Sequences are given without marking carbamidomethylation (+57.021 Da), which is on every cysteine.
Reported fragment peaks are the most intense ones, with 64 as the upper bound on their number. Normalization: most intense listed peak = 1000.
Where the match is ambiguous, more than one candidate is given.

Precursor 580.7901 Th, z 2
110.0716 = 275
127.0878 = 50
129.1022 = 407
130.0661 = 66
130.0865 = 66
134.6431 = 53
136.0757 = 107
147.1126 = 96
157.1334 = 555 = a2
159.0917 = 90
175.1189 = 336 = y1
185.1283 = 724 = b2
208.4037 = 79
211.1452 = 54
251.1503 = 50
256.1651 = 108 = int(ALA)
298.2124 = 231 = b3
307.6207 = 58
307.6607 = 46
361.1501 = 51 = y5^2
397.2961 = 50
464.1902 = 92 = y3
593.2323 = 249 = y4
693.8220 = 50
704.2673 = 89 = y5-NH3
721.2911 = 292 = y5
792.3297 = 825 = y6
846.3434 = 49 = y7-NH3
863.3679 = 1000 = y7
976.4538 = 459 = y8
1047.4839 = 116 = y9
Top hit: LALAAQECER (0.99)
PTMs: only the fixed ones; Bond coverage: 8 of 9; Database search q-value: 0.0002; Protein: Valine--tRNA ligase, mitochondrial (VARS2, Q5ST30); Species: Homo sapiens; Residues the ladder does not order: C8-E9

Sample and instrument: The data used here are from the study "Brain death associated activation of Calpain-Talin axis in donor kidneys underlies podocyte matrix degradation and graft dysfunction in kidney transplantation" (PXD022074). Source species: Homo sapiens. Sample conditions: run type: fraction series; material: kidney cortex biopsy, pooled; fraction: gel slice 07. The proteins underwent trypsin digestion. Measurements were performed with Q Exactive HF as the instrument.